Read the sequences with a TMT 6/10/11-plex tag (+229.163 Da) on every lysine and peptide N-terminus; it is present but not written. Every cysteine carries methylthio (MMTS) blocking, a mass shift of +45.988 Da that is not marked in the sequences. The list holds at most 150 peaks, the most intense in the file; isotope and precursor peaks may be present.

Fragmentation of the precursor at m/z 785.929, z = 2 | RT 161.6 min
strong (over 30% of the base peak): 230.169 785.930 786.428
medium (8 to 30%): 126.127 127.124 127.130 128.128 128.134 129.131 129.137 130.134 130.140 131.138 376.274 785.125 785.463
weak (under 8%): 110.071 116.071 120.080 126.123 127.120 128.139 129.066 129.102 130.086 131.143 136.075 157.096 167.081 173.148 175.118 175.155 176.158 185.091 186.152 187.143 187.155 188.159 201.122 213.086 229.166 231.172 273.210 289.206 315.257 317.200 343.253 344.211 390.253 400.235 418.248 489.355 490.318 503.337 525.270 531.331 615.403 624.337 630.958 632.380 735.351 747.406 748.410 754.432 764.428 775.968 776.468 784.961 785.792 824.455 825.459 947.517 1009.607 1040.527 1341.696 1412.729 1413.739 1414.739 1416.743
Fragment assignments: 126.123: reporter ion | 126.127: reporter ion | 127.120: reporter ion | 127.124: reporter ion | 127.130: reporter ion | 128.128: reporter ion | 128.134: reporter ion | 128.139: reporter ion | 129.131: reporter ion | 129.137: reporter ion | 130.134: reporter ion | 130.140: reporter ion | 131.138: reporter ion | 131.143: reporter ion | 230.169: cleaved tag | 231.172: cleaved tag 13C | 289.206: a1 | 317.200: b1 | 376.274: y1 | 390.253: a2 | 400.235: b2-H2O | 418.248: b2 | 503.337: a3 | 525.270: y2 | 531.331: b3 | 624.337: y3 | 632.380: b4 | 747.406: b5 | 748.410: b5 13C | 785.930: p²⁺ | 786.428: p²⁺ 13C | 824.455: y5 | 825.459: y5 13C | 947.517: b7 | 1040.527: y7
Peptide call: STLTDSLVCK (confident)
Modified residues: only the fixed ones
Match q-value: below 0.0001

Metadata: The study covers Mus musculus and Rattus norvegicus. Digestion was done with trypsin. Note that the instrument was Q Exactive HF.